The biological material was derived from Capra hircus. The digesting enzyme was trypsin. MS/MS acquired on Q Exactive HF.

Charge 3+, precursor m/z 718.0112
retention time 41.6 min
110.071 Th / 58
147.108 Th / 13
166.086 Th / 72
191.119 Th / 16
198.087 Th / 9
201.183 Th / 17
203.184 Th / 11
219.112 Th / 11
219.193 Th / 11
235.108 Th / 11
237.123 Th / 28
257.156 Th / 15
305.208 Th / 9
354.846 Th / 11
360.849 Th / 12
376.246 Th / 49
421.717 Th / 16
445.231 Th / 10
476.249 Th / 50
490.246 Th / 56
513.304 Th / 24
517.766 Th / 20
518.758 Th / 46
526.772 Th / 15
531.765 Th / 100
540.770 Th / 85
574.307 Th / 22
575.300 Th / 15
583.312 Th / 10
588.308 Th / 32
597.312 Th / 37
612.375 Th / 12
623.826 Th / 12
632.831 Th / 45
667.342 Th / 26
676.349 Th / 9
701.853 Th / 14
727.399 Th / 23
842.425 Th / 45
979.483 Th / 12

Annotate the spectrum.
  166.086 y1
  237.123 y2
  376.246 b1
  513.304 b2
  257.156 b2++
  612.375 b3
  727.399 b4
  842.425 b5
  421.717 b5++
  979.483 b6
  490.246 b6++
  540.770 b7++
  597.312 b8++
  632.831 b9++
  676.349 b10++
  219.112 y2-H2O
  531.765 b7-H2O++
  588.308 b8-H2O++
  623.826 b9-H2O++
  667.342 b10-H2O++
  110.071 Imm-H

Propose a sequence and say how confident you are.
1) (itraq8)-AHVDDHTLASSNTDFAF (99%)

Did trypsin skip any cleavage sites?
No missed sites.

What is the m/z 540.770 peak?
You are looking at b7++ at m/z 540.770, which corresponds to the first 7 residues (AHVDDHT), charge 2+.

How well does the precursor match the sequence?
The m/z calculates to 718.0131, so the error is -2.7 ppm.

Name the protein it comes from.
Serpin domain-containing protein (LOC102174166, A0A452EWZ3), residues 104 to 120 (not unique: other genes encoding it, 1).